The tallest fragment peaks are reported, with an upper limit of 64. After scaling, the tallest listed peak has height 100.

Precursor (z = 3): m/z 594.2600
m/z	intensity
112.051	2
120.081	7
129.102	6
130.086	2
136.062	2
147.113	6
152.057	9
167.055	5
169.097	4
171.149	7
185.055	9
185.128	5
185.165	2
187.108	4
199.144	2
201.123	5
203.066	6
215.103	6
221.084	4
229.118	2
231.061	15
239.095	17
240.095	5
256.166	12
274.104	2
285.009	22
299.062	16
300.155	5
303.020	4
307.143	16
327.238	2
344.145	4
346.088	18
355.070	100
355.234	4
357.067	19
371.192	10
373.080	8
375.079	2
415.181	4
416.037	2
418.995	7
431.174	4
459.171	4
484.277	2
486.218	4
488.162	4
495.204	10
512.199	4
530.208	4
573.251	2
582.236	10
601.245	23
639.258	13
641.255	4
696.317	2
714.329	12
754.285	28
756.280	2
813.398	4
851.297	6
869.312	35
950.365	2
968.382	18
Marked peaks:
| m/z | ion |
|---|---|
| 869.312 | y8 |
| 754.285 | y7 |
| 601.245 | b6 |
| 346.088 | b3 |
| 968.382 | y9 |
| 307.143 | y2 |
| 231.061 | b2 |
| 639.258 | y6 |
| 714.329 | b7 |
| 256.166 | int. IAA |
| 495.204 | y4 |
| 582.236 | y5 |
| 371.192 | int. DIAA |
| 171.149 | int. VV-CO |
| 215.103 | int. VD |
| 851.297 | y8-H2O |
| 147.113 | y1 |
| 129.102 | y1-H2O |
| 203.066 | a2 |
| 300.155 | int. DIA |
| 201.123 | int. DI-CO |
| 185.128 | int. IA |
| 530.208 | b5 |
| 813.398 | b8 |
| 415.181 | int. DDIA |
| 187.108 | int. VD-CO |
| 344.145 | int. DDI |
| 512.199 | b5-H2O |
| 459.171 | b4 |
| 431.174 | a4 |
| 355.234 | int. AALV |
| 130.086 | y1-NH3 |
| 950.365 | y9-H2O |
| 573.251 | a6 |
| 199.144 | int. VV |
| 229.118 | int. DI |
| 696.317 | b7-H2O |
Best candidate: DDDIAALVVDN(+0.98)GSGMC(+57.02)K (99%)
Calculated monoisotopic mass: 1779.7655 Da; Mass error: -4.1 ppm; Matched intensity: 55%; Protein match: Actin, cytoplasmic 1 (ACTB, P60709); Position in protein: 2-18; Taxon: Homo sapiens; Observed mass: 1779.758 Da

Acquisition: The sample was prepared from Homo sapiens. Tissue lysis, tryptic digestion, phosphopeptide enrichment, LC-MS/MS on a Q Exactive. Experimental condition: method: Q Exactive. The sample was digested using trypsin. Spectra were acquired by HCD fragmentation.